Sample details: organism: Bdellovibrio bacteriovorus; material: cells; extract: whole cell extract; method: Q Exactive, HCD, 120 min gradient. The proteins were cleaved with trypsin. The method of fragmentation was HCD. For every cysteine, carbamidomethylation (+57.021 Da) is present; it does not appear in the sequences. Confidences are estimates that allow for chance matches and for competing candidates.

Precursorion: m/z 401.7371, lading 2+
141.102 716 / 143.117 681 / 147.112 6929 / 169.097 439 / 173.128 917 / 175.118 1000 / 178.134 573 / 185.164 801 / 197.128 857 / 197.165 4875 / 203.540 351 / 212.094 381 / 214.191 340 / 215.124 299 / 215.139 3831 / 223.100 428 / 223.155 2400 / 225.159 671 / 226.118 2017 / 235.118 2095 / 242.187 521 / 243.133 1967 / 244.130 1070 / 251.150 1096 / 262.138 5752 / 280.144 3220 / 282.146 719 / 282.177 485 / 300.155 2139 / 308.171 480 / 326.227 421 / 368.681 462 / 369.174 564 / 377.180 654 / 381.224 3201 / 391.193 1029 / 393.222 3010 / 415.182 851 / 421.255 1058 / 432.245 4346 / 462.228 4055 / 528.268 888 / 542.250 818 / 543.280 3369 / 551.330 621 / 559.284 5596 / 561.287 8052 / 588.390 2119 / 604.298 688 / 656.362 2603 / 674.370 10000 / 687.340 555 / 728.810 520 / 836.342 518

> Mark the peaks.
{"y1 +K": 147.112, "y2 +D": 262.138, "y4 +GL": 432.245, "y5 +E": 561.287, "y6 +I": 674.370, "b2 +KI": 242.187, "b6": 656.362, "y2-H2O": 244.130, "y5-H2O": 543.280, "b2-NH3": 225.159, "a2": 214.191, "precursor-NH3 2+": 393.222, "internal IE-CO": 215.139, "internal IE": 243.133, "internal IEG-H2O": 282.146, "internal IEG": 300.155, "internal EGLD": 415.182}

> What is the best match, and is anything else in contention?
KIEGLDK (prob. 95%)

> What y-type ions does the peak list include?
y1, y2, y4, y5 and y6.